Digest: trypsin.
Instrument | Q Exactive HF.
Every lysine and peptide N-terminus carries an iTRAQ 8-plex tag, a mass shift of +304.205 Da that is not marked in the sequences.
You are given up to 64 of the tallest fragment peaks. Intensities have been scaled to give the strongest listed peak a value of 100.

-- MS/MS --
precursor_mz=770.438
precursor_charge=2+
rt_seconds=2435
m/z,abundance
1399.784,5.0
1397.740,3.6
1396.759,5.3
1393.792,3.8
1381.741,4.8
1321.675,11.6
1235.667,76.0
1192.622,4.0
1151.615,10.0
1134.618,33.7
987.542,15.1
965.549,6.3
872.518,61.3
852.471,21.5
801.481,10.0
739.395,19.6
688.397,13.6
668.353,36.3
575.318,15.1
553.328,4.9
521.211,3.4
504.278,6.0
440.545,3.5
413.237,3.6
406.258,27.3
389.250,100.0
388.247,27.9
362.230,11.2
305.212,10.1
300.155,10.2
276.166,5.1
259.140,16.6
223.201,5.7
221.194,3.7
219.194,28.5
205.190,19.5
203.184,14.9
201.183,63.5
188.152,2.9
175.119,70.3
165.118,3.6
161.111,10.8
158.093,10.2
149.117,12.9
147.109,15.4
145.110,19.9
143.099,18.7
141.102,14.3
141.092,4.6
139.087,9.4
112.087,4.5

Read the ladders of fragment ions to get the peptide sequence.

Taking the precursor at m/z 770.438 with its charge of 2+, we get a neutral mass of 1538.861 Da.

From the C-terminus, the y series, with water plus one proton (19.018) as its origin:
y1 175.119: +156.101 = R
y2 276.166: +101.047 = T
y3 389.250: +113.084 = L/I
y4 504.278: +115.028 = D
y5 575.318: +71.040 = A
y6 688.397: +113.079 = L/I
y7 801.481: +113.084 = L/I
y8 872.518: +71.037 = A
y9 987.542: +115.024 = D
y10 1134.618: +147.076 = F
The last y ion falls 405.25 short of MH+, which corresponds to T with the terminal +304.21

b ladder, read from the N-terminal end, beginning with a proton (1.007):
b1 406.258: +405.251 = T with the terminal +304.21
b2 553.328: +147.070 = F
b3 668.353: +115.025 = D
b4 739.395: +71.042 = A
b5 852.471: +113.076 = L/I
b6 965.549: +113.078 = L/I
b 1151.615: +186.066 = possibly W, or A + D, or E + G (order not shown)
Subtract the last b ion from the whole peptide (MH+, less water): 370.24 = a stretch of undetermined residues

For the matched peptide, TFDALLADLTR, the calculated mass is 1538.861 Da. The mass differences alone cannot distinguish L from I.

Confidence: confident
Fragment matches: y3 389.250, y1 175.119, y8 872.518, b3 668.353, y10 1134.618, b1 406.258, b5 852.471, b4 739.395, y2-NH3 259.140, y5 575.318, y9 987.542, y6 688.397, y1-NH3 158.093, DAL internal 300.155, tag ion 305.212, b8 1151.615, y7 801.481, b6 965.549, y4 504.278, y2 276.166, b2 553.328, immonium R-NH3 112.087, DALL internal 413.237